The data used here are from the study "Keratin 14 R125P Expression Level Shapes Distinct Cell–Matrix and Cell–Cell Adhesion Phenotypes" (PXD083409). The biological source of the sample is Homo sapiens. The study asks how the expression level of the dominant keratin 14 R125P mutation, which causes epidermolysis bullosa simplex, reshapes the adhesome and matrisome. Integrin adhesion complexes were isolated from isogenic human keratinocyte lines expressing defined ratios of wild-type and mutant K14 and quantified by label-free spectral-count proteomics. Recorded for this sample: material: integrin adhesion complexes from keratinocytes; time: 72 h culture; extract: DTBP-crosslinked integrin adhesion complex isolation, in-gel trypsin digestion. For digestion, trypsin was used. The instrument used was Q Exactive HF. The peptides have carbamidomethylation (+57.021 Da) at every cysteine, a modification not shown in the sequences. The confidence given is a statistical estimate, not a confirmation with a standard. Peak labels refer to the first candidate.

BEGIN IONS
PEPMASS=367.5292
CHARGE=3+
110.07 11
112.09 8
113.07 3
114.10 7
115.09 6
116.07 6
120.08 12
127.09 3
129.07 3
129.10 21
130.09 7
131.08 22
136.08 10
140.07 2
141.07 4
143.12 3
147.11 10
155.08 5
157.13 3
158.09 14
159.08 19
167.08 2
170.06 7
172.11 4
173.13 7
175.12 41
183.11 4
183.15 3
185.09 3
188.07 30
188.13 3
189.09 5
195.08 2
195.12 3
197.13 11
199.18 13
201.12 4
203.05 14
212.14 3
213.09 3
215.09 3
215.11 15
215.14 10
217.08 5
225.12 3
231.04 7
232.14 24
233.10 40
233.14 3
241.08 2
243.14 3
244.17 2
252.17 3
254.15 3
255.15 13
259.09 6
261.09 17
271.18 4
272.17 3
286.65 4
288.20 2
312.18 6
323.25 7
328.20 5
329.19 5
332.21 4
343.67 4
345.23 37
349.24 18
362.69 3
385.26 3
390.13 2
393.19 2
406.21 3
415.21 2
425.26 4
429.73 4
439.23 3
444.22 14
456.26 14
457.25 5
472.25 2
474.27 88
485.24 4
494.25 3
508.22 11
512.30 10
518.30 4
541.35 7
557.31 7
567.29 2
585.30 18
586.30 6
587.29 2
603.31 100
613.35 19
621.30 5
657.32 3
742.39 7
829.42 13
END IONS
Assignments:
175.12 y1
312.18 y2
425.26 y3
512.30 y4
613.35 y5
742.39 y6
829.42 y7
415.21 y7 2+
494.25 y9 2+
201.12 b2
158.09 y1-NH3
362.69 y6-H2O 2+
406.21 y7-H2O 2+
485.24 y9-H2O 2+
183.11 b2-H2O
254.15 b3-H2O
173.13 a2
244.17 a3
110.07 immonium H
112.09 immonium R-NH3
Best match: LSASETSLHR, probability 0.99
Modified residues: none | Chemical formula: C45H77N15O17 | Monoisotopic mass: 1099.5622 Da | Mass error: +3.3 ppm | Share of listed intensity explained: 18% | Backbone bonds with an ion: 9 of 9 | From protein: Early endosome antigen 1 (EEA1, Q15075) | Neutral mass: 1099.566 Da | Order not fixed by the main ion series: none